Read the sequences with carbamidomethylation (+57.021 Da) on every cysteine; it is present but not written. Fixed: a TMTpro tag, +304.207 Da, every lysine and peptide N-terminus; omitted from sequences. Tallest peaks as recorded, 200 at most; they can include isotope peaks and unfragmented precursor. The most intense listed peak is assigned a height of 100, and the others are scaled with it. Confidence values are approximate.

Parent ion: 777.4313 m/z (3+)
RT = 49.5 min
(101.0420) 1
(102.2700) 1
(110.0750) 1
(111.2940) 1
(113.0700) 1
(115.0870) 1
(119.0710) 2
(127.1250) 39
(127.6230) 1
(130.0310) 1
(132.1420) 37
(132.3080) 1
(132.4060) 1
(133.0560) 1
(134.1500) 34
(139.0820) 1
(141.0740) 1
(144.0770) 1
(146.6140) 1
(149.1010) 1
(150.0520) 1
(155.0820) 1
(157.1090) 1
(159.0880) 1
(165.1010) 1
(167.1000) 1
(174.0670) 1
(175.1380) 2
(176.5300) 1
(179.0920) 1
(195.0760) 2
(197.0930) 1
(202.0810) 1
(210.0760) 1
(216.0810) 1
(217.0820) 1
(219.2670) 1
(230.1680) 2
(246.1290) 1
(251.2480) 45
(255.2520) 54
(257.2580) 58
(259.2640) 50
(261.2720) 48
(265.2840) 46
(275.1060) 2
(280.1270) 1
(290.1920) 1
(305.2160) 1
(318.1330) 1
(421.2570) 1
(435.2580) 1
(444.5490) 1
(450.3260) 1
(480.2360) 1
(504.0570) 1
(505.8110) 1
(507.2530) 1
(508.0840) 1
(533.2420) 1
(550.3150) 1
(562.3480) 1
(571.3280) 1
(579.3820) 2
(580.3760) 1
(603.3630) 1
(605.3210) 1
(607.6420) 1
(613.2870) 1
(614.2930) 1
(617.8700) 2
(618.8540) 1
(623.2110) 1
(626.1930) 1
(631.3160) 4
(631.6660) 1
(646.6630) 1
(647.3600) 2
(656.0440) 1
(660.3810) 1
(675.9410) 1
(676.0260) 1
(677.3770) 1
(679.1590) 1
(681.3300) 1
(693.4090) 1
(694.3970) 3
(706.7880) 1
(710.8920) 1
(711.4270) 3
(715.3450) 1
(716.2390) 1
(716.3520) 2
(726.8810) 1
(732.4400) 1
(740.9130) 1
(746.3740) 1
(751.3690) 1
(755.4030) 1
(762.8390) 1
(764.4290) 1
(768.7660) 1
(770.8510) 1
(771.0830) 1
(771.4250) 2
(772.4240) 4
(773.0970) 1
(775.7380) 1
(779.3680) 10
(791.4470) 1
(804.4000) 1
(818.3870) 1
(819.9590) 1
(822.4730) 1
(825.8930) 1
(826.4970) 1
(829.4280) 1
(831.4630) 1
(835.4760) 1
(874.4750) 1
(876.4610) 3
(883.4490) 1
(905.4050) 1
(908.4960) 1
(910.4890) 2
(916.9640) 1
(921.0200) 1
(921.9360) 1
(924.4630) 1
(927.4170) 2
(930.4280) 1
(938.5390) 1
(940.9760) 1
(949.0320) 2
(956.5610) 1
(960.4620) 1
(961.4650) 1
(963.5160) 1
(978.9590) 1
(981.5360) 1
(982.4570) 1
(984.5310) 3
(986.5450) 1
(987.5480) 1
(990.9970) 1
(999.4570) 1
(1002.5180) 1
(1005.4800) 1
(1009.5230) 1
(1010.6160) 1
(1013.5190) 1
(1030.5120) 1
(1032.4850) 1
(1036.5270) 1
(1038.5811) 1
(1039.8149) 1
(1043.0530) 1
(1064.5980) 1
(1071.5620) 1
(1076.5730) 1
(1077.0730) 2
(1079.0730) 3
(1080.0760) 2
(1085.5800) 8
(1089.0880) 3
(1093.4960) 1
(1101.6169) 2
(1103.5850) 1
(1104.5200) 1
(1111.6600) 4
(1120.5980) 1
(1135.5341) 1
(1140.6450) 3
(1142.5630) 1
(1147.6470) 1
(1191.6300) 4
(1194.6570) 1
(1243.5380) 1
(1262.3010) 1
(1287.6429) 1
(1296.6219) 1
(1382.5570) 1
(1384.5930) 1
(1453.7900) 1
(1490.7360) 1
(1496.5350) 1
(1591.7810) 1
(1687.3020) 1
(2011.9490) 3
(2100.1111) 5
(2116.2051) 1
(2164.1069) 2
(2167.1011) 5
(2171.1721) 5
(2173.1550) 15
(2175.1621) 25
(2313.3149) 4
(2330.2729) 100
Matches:
#1 EGSKEPGQSQDQK, 90%
Chemical formula: C80[13C]21H167N21[15N]6O34
Calculated monoisotopic mass: 2329.2695 Da
Precursor mass error: +1.1 ppm
Cleavages seen: 8 of 12
Protein match: Polymerase (RNA) I polypeptide D (LOC113830954, A0A8C2MRN4)
Position in protein: 67-79
Organism: Cricetulus griseus
Assigned peaks:
ion	m/z
y2	579.3820
y2 2+	290.1920
y3	694.3970
y4	822.4730
y8	1191.6300
y12 2+	949.0320
b4	1010.6160
b4 2+	505.8110
b6 2+	618.8540
b7 2+	647.3600
b11 2+	876.4610
y2-NH3	562.3480
y3-NH3	677.3770
y7-H2O	1076.5730
a3	550.3150
prec-H2O 3+	771.4250
prec	2330.2729
whole tag	305.2160
reporter	127.1250
reporter	132.1420
reporter	134.1500

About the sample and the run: The sample under study is from Cricetulus griseus. Cleavage enzyme: trypsin. Data were collected on timsTOF Pro.